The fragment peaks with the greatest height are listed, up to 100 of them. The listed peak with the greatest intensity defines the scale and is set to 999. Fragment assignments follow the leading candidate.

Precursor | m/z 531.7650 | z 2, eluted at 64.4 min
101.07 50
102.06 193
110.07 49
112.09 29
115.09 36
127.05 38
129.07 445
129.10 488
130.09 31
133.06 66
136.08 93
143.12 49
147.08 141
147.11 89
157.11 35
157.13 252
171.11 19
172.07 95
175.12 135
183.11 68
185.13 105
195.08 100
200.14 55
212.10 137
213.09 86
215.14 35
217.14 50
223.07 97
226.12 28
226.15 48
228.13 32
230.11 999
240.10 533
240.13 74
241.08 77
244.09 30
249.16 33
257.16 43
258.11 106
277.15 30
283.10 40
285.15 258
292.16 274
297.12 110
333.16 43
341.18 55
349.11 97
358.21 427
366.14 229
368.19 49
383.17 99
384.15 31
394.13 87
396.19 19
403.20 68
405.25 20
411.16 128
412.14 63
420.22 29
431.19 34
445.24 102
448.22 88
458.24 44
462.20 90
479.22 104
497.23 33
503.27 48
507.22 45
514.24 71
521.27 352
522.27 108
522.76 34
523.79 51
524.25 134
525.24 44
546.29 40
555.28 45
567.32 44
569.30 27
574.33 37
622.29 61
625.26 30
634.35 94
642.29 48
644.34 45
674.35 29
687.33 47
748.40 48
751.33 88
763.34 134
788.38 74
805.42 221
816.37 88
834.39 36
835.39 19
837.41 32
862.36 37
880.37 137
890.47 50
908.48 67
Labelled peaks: 101.07 (imm(Q)) | 102.06 (a1) | 133.06 (y1) | 136.08 (imm(Y)) | 212.10 (y2-H2O) | 213.09 (y2-NH3) | 230.11 (y2) | 240.10 (b2-H2O) | 241.08 (b2-NH3) | 258.11 (b2) | 285.15 (GNI internal) | 297.12 (b3-H2O) | 341.18 (y3-NH3) | 358.21 (y3) | 405.25 (IYK internal) | 411.16 (b4-H2O) | 412.14 (b4-NH3) | 448.22 (GNIY internal) | 521.27 (y4) | 522.76 (prec-H2O^2) | 524.25 (b5-H2O) | 634.35 (y5) | 748.40 (y6) | 788.38 (y7-NH3) | 805.42 (y7)
Shortlist:
* EQGNIYKPN [99%]
Calculated monoisotopic mass: 1061.5142 Da | From protein: Caveolin-1 (CAV1, Q03135) | Residues: 20-28 | Taxon: Homo sapiens | Stretches of unproven order: E1-Q2

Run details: Material from Homo sapiens was analysed. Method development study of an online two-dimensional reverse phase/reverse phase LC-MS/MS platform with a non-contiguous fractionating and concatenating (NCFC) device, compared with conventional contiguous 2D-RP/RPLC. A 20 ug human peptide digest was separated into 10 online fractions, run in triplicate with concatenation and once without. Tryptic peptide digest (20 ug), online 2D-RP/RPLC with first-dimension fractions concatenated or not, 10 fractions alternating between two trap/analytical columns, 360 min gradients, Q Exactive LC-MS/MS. Sample conditions: fraction: 04. Fragmentation: HCD.